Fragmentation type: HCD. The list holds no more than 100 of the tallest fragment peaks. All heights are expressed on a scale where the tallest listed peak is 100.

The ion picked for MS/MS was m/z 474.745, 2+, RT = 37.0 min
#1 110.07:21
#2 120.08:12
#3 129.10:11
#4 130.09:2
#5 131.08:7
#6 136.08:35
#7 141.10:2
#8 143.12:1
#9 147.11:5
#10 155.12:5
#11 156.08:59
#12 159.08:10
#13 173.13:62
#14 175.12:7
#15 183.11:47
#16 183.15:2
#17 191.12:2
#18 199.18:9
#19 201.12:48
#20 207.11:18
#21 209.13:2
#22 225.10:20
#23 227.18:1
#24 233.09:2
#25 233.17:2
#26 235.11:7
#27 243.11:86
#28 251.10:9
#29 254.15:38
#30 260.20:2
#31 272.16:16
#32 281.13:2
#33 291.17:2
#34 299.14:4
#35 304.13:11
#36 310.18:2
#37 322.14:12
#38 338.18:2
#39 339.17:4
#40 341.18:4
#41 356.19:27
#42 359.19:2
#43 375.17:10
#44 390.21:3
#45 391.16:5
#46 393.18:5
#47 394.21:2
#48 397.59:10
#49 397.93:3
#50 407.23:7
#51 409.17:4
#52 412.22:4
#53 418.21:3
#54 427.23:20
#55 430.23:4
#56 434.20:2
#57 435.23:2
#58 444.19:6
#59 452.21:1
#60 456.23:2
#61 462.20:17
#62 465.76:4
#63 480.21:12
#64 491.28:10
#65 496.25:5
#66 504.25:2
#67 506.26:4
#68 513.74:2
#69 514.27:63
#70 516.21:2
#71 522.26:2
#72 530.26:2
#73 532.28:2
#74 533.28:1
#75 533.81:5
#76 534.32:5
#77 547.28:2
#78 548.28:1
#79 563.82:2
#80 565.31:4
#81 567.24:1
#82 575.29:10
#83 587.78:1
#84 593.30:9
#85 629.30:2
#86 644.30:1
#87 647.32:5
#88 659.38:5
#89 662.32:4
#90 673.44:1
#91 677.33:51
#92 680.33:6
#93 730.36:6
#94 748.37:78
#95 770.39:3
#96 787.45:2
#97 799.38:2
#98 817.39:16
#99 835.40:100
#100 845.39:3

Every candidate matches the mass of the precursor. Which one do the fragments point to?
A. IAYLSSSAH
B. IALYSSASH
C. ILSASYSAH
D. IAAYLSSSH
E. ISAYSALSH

ISAYSALSH, candidate E. Matched fragment ions of the b and y series: 2 for A, 3 for B, 3 for C, 4 for D and 14 for E.

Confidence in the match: 99%
Ions assigned:
ion	m/z
imm H	110.07
int SA-CO	131.08
imm Y	136.08
y1	156.08
int SA	159.08
a2	173.13
b2-H2O	183.11
b2	201.12
int AY-CO	207.11
y2-H2O	225.10
int YS-H2O	233.09
int AY	235.11
y2	243.11
int YS	251.10
b3-H2O	254.15
b3	272.16
int SAY-H2O	304.13
int SAY	322.14
y3-H2O	338.18
y6²⁺	339.17
y3	356.19
int SALS	359.19
int AYSA	393.18
a4	407.23
int SAYS	409.17
y4	427.23
b4	435.23
y5-H2O	496.25
b5-H2O	504.25
y5	514.27
b5	522.26
a6	565.31
b6-H2O	575.29
b6	593.30
y6	677.33
y7-H2O	730.36
y7	748.37
y8-H2O	817.39
y8	835.40